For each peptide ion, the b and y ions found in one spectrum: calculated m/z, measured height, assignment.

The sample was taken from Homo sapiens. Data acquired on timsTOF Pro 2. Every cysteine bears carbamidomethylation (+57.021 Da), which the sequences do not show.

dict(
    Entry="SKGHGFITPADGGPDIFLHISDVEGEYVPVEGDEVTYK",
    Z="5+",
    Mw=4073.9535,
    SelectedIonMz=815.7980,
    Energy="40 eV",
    masses=[1136.547,1031.031,414.722,568.777,1132.061,1420.680,1168.575,719.341,411.224,849.418,498.767,1181.595,699.843,614.305,811.383,775.884,1274.627,906.931,996.526,1339.148,1225.596,1133.031,1111.553,467.236,727.389,639.335,1074.547,1235.615,1550.760,1246.116,828.436,1039.494,556.280,510.292,613.302,964.444,940.426],
    heights=[100,98,66,62,62,52,50,48,45,45,44,42,42,40,39,38,37,33,33,33,32,31,31,29,28,27,27,27,27,26,25,25,21,20,20,19,18],
    ion=["y(10)","b(20)²⁺","b(8)²⁺","y(10)²⁺","b(22)²⁺","b(27)²⁺","b(12)","b(15)²⁺","y(3)","b(17)²⁺","b(10)²⁺","b(23)²⁺","y(12)²⁺","b(6)","y(7)","b(16)²⁺","b(25)²⁺","y(16)²⁺","b(10)","b(26)²⁺","b(13)","y(20)²⁺","b(11)","b(5)","b(7)","y(5)","b(21)²⁺","y(11)","b(16)","b(24)²⁺","b(8)","y(9)","b(11)²⁺","y(4)","b(13)²⁺","y(17)²⁺","y(8)"]
)

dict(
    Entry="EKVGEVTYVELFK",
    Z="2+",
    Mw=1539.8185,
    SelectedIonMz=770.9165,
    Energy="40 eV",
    masses=[1184.620,407.265,357.213,899.487,642.346,1127.598,743.393,1134.568,998.556,1283.688,798.440,1394.720,906.457,536.308],
    heights=[100,87,82,77,74,67,63,45,44,42,34,27,19,17],
    ion=["y(10)","y(3)","b(3)","y(7)","b(6)","y(9)","b(7)","b(10)","y(8)","y(11)","y(6)","b(12)","b(8)","y(4)"]
)

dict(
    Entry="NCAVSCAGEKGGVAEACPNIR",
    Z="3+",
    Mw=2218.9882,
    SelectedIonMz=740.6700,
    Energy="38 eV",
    masses=[973.465,730.366,499.299,888.412,937.946,275.081,445.186,465.727,636.330,1271.652,763.286,764.880,596.248,930.446,346.118,572.282,532.218,859.409,1290.557,1143.557,1191.488,844.896,1077.445,659.329],
    heights=[100,74,71,69,69,52,52,51,50,47,44,44,43,43,40,40,39,32,28,26,25,24,23,6],
    ion=["y(19)²⁺","y(6)","y(4)","y(17)²⁺","y(18)²⁺","b(2)","b(4)","y(8)²⁺","y(12)²⁺","y(12)","b(7)","y(15)²⁺","b(12)²⁺","y(8)","b(3)","y(11)²⁺","b(5)","y(7)","b(13)","y(11)","b(12)","y(16)²⁺","b(10)","y(5)"]
)